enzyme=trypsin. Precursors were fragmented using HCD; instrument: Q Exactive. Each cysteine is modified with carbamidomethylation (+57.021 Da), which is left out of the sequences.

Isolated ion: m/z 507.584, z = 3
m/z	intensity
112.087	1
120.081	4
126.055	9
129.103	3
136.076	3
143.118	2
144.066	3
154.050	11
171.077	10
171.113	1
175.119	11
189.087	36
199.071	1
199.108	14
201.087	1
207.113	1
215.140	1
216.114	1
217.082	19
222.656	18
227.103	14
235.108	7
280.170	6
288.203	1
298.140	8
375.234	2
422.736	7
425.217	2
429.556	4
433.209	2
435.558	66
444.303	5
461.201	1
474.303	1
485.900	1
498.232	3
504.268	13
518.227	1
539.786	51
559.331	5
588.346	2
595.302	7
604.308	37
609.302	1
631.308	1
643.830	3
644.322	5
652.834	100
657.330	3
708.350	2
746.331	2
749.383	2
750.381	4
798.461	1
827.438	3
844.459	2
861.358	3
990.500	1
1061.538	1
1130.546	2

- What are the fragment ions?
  {"175.119": "y(1) +R", "444.303": "y(3) +LR", "222.656": "y(3)^2", "559.331": "y(4) +D", "280.170": "y(4)^2", "844.459": "y(7) +GID", "422.736": "y(7)^2", "504.268": "y(8)^2 +Y", "539.786": "y(9)^2 +A", "604.308": "y(10)^2 +E", "652.834": "y(11)^2 +P", "435.558": "y(11)^3", "217.082": "b(2) +SE", "657.330": "y(5)-17", "827.438": "y(7)-17", "990.500": "y(8)-17", "1061.538": "y(9)-17", "595.302": "y(10)-18^2", "643.830": "y(11)-18^2", "644.322": "y(11)-17^2", "708.350": "y(12)-18^2", "199.071": "b(2)-18", "189.087": "a(2)", "143.118": "int(GI-28)", "171.113": "int(GI)", "199.108": "int(EP-28)", "201.087": "int(EA)", "207.113": "int(AY-28)", "227.103": "int(EP)", "235.108": "int(AY)", "298.140": "int(PEA)", "461.201": "int(PEAY)", "518.227": "int(PEAYG)", "631.308": "int(PEAYGI)", "112.087": "imm. R-17", "136.076": "imm. Y"}

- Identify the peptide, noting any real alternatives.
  {"SEPEAYGIDDLRR": 0.99}